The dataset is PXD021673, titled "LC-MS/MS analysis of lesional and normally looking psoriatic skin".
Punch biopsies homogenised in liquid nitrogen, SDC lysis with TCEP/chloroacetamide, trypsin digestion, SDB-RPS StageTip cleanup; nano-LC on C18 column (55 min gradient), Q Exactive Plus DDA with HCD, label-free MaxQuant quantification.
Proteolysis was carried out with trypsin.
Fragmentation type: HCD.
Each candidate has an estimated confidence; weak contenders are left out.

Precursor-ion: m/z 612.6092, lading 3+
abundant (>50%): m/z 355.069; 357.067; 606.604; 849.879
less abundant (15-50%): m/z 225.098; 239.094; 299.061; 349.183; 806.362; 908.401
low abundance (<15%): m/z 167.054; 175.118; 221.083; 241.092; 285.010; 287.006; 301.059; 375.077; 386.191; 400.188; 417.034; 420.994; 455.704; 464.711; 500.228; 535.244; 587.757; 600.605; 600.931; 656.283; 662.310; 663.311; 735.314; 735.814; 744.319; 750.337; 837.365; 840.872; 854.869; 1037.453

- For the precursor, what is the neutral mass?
  1834.806 Da, from (m/z − 1.00728) × 3.

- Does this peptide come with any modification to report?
  Modifications to report: none.

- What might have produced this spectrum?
  HSGSRHHEASSQADSSR
Match confidence: near certain, 99%
Runners-up: none in contention

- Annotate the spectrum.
  175.118 y1+, 225.098 b2+, 349.183 y3+, 400.188 b7++, 455.704 b8-H2O++, 464.711 b8++, 500.228 b9++, 535.244 y5+, 587.757 y11++, 606.604 parent-H2O+++, 656.283 y12++, 662.310 b6+, 663.311 y6+, 735.314 b14-H2O++, 735.814 b14-NH3++, 744.319 b14++, 750.337 y7+, 806.362 y15++, 837.365 y8+, 840.872 y16-H2O++, 849.879 y16++, 908.401 y9+, 1037.453 y10+

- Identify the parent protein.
  Filaggrin (FLG, P20930), residues 583 to 599.

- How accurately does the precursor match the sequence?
  Calculation gives m/z 612.6091, hence an error of +0.1 ppm.

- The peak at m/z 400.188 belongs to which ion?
  m/z 400.188 is identified as b7++, representing the first 7 residues (HSGSRHH), charge 2+.

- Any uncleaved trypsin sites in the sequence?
  1 (after R5).